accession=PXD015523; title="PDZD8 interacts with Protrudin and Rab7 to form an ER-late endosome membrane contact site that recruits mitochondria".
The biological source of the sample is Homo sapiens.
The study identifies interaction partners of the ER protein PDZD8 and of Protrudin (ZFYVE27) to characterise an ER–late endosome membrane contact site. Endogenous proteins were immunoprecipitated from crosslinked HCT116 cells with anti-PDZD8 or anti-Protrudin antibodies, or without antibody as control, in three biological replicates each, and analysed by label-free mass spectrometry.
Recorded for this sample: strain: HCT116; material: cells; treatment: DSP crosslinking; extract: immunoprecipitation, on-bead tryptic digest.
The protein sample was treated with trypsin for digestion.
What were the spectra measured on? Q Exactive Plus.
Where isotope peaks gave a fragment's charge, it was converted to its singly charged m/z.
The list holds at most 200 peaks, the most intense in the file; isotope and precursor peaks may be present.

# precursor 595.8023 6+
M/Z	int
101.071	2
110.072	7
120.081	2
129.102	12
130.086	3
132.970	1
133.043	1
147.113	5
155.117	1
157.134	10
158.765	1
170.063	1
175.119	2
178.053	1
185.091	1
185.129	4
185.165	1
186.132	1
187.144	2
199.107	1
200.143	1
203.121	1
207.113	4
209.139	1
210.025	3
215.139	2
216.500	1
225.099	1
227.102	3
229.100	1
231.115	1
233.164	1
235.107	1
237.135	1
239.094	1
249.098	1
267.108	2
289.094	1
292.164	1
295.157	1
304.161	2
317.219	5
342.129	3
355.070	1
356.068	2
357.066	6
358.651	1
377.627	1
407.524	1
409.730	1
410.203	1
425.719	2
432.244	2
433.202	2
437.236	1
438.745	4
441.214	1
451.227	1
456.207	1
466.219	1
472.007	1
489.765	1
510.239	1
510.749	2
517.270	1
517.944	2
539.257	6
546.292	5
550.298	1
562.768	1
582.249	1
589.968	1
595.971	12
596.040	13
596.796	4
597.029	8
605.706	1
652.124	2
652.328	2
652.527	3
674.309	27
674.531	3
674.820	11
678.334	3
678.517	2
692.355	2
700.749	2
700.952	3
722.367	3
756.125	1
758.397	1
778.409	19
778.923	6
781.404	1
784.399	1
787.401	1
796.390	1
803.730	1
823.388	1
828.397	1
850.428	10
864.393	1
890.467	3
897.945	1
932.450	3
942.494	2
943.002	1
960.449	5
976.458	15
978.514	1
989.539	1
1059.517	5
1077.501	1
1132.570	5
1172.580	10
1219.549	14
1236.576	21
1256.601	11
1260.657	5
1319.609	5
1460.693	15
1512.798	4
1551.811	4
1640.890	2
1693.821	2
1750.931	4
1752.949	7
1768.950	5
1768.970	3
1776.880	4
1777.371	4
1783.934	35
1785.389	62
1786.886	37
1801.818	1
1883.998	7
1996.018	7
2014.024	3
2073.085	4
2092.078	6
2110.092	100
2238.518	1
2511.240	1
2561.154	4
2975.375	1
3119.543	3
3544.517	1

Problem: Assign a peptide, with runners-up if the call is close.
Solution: ALEHVDGTHVC[Carbamidomethyl]QLPEDQKGNIHLKPSFSDGLK
Chance of being right: 0.99
Other possibilities: none close

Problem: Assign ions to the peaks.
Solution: 147.113 (y1), 317.219 (y3), 432.244 (y4), 850.428 (y8), 425.719 (y8++), 978.514 (y9), 489.765 (y9++), 1512.798 (y14), 1640.890 (y15), 1768.970 (y16), 1883.998 (y17), 942.494 (y17++), 2110.092 (y19), 2511.240 (y22), 3119.543 (y28), 185.129 (b2), 451.227 (b4), 550.298 (b5), 823.388 (b8), 960.449 (b9), 1059.517 (b10), 1219.549 (b11), 674.309 (b12++), 1460.693 (b13), 1801.818 (b16), 129.102 (y1-H2O), 130.086 (y1-NH3), 1996.018 (y18-NH3), 2092.078 (y19-H2O), 157.134 (a2), 1785.389 (parent++), 185.091 (internal-PS), 199.107 (internal-PE-CO), 207.113 (internal-SF-CO), 209.139 (internal-HV-CO), 227.102 (internal-PE), 235.107 (internal-SF), 237.135 (internal-HV), 249.098 (internal-EH-H2O), 267.108 (internal-EH), 289.094 (internal-C[Carbamidomethyl]Q), 342.129 (internal-PED), 101.071 (Imm-Q), 110.072 (Imm-H), 120.081 (Imm-F), 133.043 (Imm-C(cam)), 186.132 (b2 isotope), 943.002 (y17++ isotope)

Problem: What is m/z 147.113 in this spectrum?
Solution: The ion y1 gives the peak at m/z 147.113; it corresponds to the last residue (K), charge 1+.

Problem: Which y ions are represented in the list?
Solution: y1, y3, y4, y8, y9, y14, y15, y16, y17, y19, y22 and y28.

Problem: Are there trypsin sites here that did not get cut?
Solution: 1; cleavage was missed after K18.

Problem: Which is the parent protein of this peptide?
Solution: Integrin beta-4 (ITGB4, P16144), residues 414 to 445.